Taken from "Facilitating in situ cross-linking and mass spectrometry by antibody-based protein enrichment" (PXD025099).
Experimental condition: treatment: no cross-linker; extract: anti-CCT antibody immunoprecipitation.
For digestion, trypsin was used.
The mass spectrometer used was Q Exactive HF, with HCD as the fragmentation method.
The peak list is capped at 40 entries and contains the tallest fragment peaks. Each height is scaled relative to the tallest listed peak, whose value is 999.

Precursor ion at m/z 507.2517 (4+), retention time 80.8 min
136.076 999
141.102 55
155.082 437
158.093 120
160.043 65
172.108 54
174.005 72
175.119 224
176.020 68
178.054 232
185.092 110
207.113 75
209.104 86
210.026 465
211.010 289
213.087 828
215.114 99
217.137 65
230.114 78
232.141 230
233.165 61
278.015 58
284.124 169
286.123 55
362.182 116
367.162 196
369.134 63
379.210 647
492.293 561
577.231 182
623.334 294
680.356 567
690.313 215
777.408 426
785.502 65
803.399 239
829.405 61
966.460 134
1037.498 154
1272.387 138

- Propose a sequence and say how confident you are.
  {"HAC[Carbamidomethyl]HALLYAPDPGMLFGR": 0.99}

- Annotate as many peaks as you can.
  136.08 (immonium Y) | 155.08 (PG internal) | 158.09 (y1-NH3) | 175.12 (y1) | 185.09 (PD-CO internal) | 209.10 (b2) | 213.09 (PD internal) | 215.11 (y2-NH3) | 232.14 (y2) | 284.12 (APD internal) | 286.12 (PGM internal) | 362.18 (y3-NH3) | 367.16 (PDPG internal) | 369.13 (b3) | 379.21 (y3) | 492.29 (y4) | 577.23 (b5) | 623.33 (y5) | 680.36 (y6) | 690.31 (b6) | 777.41 (y7) | 803.40 (b7) | 966.46 (b8) | 1037.50 (b9)

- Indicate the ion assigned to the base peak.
  m/z 136.076 is assigned as immonium Y, that is, the immonium ion of tyrosine.